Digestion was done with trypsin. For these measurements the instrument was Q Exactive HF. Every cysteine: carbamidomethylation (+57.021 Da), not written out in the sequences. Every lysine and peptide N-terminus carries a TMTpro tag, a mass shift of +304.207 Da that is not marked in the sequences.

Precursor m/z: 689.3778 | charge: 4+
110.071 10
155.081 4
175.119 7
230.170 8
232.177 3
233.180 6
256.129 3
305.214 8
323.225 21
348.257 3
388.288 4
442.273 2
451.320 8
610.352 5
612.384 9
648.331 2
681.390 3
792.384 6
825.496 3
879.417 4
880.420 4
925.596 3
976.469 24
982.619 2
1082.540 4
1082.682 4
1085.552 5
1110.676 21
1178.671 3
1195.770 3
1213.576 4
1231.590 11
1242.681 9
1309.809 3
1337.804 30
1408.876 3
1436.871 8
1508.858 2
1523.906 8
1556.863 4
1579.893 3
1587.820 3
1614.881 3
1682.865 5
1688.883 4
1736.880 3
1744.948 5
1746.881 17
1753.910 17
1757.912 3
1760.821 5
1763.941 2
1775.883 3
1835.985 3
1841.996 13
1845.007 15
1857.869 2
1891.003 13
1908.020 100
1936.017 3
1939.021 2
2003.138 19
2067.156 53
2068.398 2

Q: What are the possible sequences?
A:
1. KSTGQLNVSPGTPSGSTATAER (99%)

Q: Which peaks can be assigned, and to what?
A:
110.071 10 ?
155.081 4 ?
175.119 7 y1
230.170 8 ?
232.177 3 ?
233.180 6 ?
256.129 3 int. PGT
305.214 8 whole tag
323.225 21 ?
348.257 3 ?
388.288 4 ?
442.273 2 ?
451.320 8 ?
610.352 5 ?
612.384 9 b6²⁺
648.331 2 y6
681.390 3 ?
792.384 6 y8
825.496 3 ?
879.417 4 y9
880.420 4 y9 M+1
925.596 3 b3
976.469 24 y10
982.619 2 b4
1082.540 4 ?
1082.682 4 a5
1085.552 5 ?
1110.676 21 b5
1178.671 3 ?
1195.770 3 ?
1213.576 4 y13-H2O
1231.590 11 y13
1242.681 9 ?
1309.809 3 a7
1337.804 30 b7
1408.876 3 a8
1436.871 8 b8
1508.858 2 ?
1523.906 8 b9
1556.863 4 ?
1579.893 3 ?
1587.820 3 ?
1614.881 3 ?
1682.865 5 ?
1688.883 4 ?
1736.880 3 ?
1744.948 5 ?
1746.881 17 ?
1753.910 17 ?
1757.912 3 ?
1760.821 5 ?
1763.941 2 ?
1775.883 3 ?
1835.985 3 ?
1841.996 13 ?
1845.007 15 ?
1857.869 2 ?
1891.003 13 ?
1908.020 100 ?
1936.017 3 ?
1939.021 2 ?
2003.138 19 ?
2067.156 53 ?
2068.398 2 ?

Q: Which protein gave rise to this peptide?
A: FRY microtubule binding protein (Fry, A0A096MKB4), residues 1998 to 2019; it is shared, with other genes numbering 1.

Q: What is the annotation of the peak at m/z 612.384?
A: Peak at m/z 612.384, assigned b6²⁺: the first 6 residues (KSTGQL), charge 2+.

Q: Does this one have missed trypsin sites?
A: The sequence shows 1: after K1.

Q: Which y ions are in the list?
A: y1, y6, y8, y9, y10 and y13.